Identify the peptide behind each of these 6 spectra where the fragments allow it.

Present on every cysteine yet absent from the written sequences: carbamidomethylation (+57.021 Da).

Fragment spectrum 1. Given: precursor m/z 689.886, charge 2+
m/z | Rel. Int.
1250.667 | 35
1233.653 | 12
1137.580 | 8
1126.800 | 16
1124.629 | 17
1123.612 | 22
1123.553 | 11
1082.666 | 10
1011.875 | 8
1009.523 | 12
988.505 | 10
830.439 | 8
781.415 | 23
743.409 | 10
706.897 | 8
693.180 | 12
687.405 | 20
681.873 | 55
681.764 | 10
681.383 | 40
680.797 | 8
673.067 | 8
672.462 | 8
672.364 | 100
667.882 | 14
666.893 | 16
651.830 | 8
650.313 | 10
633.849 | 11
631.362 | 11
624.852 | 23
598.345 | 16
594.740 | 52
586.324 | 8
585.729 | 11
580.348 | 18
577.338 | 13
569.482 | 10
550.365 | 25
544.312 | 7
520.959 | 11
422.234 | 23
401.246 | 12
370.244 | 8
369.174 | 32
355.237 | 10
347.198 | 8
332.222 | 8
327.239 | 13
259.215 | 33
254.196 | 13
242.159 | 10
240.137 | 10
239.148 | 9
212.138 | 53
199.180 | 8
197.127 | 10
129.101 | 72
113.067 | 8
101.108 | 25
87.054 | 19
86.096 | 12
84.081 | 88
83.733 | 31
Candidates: no confident match

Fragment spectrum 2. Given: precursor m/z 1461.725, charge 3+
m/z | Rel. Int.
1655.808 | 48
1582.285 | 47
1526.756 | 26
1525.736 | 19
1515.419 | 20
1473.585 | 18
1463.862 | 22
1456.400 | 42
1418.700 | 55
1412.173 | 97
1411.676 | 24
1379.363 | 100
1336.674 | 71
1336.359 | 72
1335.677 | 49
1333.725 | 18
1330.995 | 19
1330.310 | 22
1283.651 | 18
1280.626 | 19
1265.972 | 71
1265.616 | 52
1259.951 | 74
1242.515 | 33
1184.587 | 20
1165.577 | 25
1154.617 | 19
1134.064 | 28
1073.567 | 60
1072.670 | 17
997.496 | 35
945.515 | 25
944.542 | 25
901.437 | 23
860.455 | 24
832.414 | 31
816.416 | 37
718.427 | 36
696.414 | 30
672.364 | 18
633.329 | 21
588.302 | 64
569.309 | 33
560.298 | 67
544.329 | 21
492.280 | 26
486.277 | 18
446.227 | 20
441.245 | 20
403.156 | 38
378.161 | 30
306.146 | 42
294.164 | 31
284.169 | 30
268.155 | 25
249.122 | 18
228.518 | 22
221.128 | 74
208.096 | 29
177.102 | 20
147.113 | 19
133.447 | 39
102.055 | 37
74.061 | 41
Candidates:
#1 TFEPLPFLQFINLGCN(deam)LLTELSFGTFQAWHGMQFLHK (tentative, 40%)
#2 TFEPLPFLQFINLGCNLLTELSFGTFQ(deam)AWHGMQFLHK (speculative, 20%)
#3 TFEPLPFLQFIN(deam)LGCNLLTELSFGTFQAWHGMQFLHK (speculative, 10%)
#4 anything else (speculative, 30%)
Marked peaks, taking the likeliest candidate: 74.061 y1^2+, 102.055 imm(E), 147.113 y1, 221.128 a2, 249.122 b2, 284.169 y2, 306.146 internal FGT, 378.161 b3, 544.329 y4, 588.302 b5, 832.414 b7, 860.455 y7, 945.515 b8, 997.496 y8, 1073.567 b9, 1333.725 b11, 1412.173 y24^2+, 1525.736 y26^2+, 1582.285 y27^2+, 1655.808 y28^2+

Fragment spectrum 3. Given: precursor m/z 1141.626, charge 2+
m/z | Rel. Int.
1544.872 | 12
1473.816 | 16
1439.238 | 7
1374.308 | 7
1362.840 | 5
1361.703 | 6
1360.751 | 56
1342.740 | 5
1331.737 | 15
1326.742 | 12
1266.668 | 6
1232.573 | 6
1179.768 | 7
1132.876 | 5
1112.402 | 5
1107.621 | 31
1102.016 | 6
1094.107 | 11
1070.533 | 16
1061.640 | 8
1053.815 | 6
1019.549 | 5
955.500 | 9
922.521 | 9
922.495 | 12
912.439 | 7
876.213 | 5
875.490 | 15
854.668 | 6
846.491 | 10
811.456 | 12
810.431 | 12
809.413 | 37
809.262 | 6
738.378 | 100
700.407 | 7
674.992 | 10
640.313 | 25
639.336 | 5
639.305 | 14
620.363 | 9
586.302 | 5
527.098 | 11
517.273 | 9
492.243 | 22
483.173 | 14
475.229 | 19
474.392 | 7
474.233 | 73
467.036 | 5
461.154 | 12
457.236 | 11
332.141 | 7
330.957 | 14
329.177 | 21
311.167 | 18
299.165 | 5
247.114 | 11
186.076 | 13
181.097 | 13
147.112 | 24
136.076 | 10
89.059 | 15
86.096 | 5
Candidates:
#1 (carb)-ALTYFVALPGVGVSMLNVFLK (good, 90%)
Calculated monoisotopic mass: 2281.2544 Da
Bonds covered: 11 of 20
Protein match: Cytochrome c oxidase subunit (COX6A1, F6RVC7)
Position in protein: 117-137
Marked peaks: 86.096 imm(L/I), 136.076 imm(Y), 147.112 y1, 311.167 b3-H2O, 329.177 b3, 474.233 b4-H2O, 492.243 b4, 620.363 y5, 639.305 b5, 738.378 b6, 809.413 b7, 922.495 b8, 1019.549 b9, 1107.621 y10, 1331.737 b13, 1342.740 y13-H2O, 1360.751 y13, 1473.816 y14, 1544.872 y15

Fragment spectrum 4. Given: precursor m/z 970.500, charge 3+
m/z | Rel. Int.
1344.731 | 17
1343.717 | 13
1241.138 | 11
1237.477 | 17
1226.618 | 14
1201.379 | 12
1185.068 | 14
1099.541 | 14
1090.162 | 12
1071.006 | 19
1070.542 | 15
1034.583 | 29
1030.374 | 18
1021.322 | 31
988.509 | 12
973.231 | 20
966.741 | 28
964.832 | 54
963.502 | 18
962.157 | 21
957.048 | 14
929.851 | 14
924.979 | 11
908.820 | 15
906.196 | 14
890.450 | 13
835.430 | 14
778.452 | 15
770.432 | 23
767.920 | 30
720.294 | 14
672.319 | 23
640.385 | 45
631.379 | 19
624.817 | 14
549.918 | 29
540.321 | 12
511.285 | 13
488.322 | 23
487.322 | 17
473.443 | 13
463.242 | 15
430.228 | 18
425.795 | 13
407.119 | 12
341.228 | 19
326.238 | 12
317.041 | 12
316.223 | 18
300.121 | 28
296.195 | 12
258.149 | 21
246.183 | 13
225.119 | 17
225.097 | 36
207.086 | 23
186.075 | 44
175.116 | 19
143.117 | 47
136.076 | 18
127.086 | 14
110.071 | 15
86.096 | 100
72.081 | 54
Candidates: none found

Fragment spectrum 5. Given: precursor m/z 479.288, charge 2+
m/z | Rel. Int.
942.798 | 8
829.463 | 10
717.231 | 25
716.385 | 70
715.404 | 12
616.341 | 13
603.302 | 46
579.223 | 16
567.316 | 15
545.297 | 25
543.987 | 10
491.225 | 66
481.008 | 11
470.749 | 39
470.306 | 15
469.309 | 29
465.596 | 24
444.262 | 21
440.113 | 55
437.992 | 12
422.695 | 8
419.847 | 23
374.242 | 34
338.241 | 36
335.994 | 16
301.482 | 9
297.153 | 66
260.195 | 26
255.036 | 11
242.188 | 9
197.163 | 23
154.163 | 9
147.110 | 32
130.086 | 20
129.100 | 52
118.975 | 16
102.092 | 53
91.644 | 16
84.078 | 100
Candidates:
#1 KLLNN(deam)NIK (good, 85%)
#2 KLLN(deam)NNIK (speculative, 10%)
#3 KLLNNN(deam)IK (speculative, 5%)
Calculated monoisotopic mass: 956.5655 Da
Bonds covered: 7 of 7
Protein match: Sperm equatorial segment protein 1 (SPESP1, A0A3Q2HFA8)
Position in protein: 340-347
Marked peaks, taking the likeliest candidate: 129.100 y1-H2O, 130.086 y1-NH3, 147.110 y1, 242.188 b2, 260.195 y2, 338.241 b3-NH3, 374.242 y3, 469.309 b4, 567.316 b5-NH3, 603.302 y5, 716.385 y6, 829.463 y7

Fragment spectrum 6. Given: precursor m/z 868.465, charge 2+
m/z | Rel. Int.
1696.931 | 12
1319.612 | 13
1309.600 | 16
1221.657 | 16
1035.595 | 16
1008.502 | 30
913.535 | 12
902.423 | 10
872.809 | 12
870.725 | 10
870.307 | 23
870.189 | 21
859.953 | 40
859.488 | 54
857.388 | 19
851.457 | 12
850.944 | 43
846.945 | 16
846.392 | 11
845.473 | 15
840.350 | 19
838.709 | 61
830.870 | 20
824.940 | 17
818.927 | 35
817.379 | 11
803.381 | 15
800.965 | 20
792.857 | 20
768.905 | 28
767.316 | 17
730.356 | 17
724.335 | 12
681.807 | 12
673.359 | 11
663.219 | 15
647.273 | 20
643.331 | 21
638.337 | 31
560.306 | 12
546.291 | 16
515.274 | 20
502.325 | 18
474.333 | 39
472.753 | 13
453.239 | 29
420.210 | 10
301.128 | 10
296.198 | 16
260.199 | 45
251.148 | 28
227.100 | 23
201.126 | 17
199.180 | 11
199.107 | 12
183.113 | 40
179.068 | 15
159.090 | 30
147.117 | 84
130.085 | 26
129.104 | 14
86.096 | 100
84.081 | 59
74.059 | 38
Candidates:
#1 VTLSNWAELTPELLK + a sodium ion in place of a proton (+21.982 Da) (site open) (tentative, 40%)
#2 anything else (tentative, 60%)
Marked peaks: 74.059 imm(T), 84.081 imm(K-NH3), 86.096 imm(L/I), 129.104 y1-H2O, 130.085 y1-NH3, 159.090 imm(W), 183.113 b2-H2O, 201.126 b2, 260.199 y2, 296.198 b3-H2O, 502.325 y4, 515.274 b5, 818.927 y14^2+, 859.953 precursor-NH3^2+, 1221.657 y10

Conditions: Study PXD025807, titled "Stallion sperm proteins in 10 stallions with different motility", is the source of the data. Species sampled: Equus caballus. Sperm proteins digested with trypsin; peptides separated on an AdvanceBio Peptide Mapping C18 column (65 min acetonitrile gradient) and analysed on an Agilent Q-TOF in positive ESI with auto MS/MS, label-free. Proteolysis: trypsin. Fragmentation: CID.